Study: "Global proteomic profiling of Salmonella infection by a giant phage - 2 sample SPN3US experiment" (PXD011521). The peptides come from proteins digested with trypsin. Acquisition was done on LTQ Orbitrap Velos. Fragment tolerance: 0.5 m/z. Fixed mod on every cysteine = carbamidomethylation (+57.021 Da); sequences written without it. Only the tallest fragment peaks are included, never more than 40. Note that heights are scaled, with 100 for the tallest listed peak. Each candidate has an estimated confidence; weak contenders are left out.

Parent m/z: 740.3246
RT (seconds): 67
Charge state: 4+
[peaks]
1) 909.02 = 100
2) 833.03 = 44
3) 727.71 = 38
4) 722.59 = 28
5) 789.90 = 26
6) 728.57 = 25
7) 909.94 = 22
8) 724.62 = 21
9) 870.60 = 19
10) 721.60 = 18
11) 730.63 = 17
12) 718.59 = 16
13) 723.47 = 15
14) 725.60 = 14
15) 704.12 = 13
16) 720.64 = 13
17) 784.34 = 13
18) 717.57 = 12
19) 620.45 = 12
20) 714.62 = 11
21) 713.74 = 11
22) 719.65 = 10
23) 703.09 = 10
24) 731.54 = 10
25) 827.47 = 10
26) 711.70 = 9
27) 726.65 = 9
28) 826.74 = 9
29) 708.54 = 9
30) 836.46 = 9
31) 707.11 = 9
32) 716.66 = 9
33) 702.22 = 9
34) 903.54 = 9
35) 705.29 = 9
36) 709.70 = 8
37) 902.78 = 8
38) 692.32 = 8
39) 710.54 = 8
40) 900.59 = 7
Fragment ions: y(22)^3 (909.02) | y(20)^3 (833.03) | y(7) (836.46)
Candidate: SM(ox)DLEQECETLREELNETN(deam)SETKR (0.25); alternatively SM(ox)DLEQECETLREELN(deam)ETNSETKR (0.05); alternatively SM(ox)DLEQ(deam)ECETLREELNETNSETKR (0.05)
Localization is not certain.
Measured neutral mass: 2957.269 Da